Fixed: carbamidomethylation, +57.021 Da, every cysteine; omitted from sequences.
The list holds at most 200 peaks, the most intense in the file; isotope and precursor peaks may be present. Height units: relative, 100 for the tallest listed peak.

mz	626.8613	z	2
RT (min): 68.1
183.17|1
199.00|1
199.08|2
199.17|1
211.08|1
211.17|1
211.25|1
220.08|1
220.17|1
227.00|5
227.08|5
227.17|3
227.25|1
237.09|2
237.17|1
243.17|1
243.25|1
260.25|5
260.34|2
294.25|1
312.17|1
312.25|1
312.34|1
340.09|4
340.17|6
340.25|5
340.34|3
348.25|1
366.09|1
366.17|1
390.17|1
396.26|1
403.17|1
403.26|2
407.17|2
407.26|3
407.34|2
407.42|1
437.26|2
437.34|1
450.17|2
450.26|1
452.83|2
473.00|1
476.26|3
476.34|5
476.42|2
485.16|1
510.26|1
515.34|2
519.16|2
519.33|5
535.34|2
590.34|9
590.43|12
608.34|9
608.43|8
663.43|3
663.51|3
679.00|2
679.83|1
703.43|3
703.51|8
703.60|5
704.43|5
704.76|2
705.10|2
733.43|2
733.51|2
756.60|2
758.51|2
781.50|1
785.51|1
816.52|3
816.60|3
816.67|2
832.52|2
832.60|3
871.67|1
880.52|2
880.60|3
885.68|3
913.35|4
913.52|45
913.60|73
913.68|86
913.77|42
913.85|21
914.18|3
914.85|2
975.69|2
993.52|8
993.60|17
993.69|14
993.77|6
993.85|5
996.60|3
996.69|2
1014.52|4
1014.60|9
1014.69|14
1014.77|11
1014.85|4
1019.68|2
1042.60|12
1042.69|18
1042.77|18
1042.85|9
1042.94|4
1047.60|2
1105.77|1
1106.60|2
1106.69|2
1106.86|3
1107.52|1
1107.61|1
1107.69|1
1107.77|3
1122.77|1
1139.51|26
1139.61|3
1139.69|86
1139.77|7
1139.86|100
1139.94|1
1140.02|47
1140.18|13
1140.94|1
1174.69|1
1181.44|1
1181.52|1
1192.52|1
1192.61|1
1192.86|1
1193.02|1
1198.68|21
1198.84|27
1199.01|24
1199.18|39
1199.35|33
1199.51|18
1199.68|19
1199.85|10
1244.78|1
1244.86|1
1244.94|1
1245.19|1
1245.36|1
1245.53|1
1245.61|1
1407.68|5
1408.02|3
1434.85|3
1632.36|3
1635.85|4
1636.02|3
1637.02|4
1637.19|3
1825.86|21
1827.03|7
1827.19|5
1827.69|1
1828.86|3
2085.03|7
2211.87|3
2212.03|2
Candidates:
1. IPEPLINSEIK	0.90
Mods: none
Calculated monoisotopic mass: 1251.7075 Da
Error: +0.5 ppm
Intensity explained: 22%
Precursor neutral mass: 1251.708 Da
Order taken from the database: S8-E9
Peak annotations:
260.25,y2
476.34,y4
590.43,y5
703.51,y6
816.60,y7
913.68,y8
1042.69,y9
1139.86,y10
340.17,b3
663.51,b6
993.60,b9
1106.86,b10
975.69,b9-H2O

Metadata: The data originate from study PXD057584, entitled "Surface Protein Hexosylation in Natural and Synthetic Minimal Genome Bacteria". Species in the dataset: Mycoplasmoides genitalium G37 and Mycoplasma mycoides subsp. capri str. GM12. Recorded for this sample: strain: JCVI-Syn3A; material: membrane-enriched cell fraction; genotype: synthetic minimal genome; medium: SP4 medium with 3 mg/mL maltose; time: stationary phase; extract: trypsin/Lys-C digest, C18 cleanup. The enzyme used for digestion was trypsin. Instrument: LTQ Orbitrap Velos Pro. The fragment scans are low resolution (about ±0.5 m/z).